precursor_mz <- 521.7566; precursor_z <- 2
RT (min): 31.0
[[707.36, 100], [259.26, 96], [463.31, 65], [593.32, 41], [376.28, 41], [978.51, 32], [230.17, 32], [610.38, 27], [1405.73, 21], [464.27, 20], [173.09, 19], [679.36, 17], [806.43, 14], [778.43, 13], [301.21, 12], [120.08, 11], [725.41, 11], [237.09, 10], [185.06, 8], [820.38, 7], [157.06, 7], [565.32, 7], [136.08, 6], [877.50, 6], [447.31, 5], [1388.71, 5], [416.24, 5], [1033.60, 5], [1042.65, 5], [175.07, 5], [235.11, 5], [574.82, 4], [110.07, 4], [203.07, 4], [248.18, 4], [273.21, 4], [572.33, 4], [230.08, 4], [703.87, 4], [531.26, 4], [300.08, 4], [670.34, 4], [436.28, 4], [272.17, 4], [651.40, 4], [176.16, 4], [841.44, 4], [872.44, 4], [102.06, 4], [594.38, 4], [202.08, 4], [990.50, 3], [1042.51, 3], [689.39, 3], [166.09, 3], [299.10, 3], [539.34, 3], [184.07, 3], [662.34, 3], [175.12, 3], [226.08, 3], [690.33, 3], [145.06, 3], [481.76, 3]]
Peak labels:
| m/z | ion |
|---|---|
| 237.09 | y2 +M[Oxidation]A |
| 301.21 | b1 +[TMT6plex]-A |
| 464.27 | b2 +Y |
| 593.32 | b3 +E |
| 707.36 | b4 +N |
| 806.43 | b5 +V |
| 173.09 | y2-CH4SO |
| 690.33 | b4-NH3 |
| 273.21 | a1 |
| 436.28 | a2 |
| 565.32 | a3 |
| 679.36 | a4 |
| 778.43 | a5 |
| 1042.51 | precursor |
| 102.06 | Imm-E |
| 136.08 | Imm-Y |
| 230.17 | intact tag |
Top candidate: [TMT6plex]-AYENVM[Oxidation]A
Estimated probability: 0.98
Modifications: a TMT 6/10/11-plex tag on the N-terminus and oxidation on M6
Calculated monoisotopic mass: 1041.5004 Da
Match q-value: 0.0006
Protein match: UDP-N-acetylmuramate--L-alanine ligase (murC, P40778)
Location: 426-432
Taxon: Bacillus subtilis
Measured neutral mass: 1041.499 Da
Residues the ladder does not order: M6-A7

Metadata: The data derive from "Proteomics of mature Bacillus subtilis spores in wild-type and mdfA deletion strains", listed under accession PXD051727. This sample is of Bacillus subtilis PY79 origin. The sample: strain: PY79; material: mature spores; extract: high pH reversed-phase peptide fraction; fraction: 1. Protein cleavage by trypsin. The measurements were made on Orbitrap Fusion.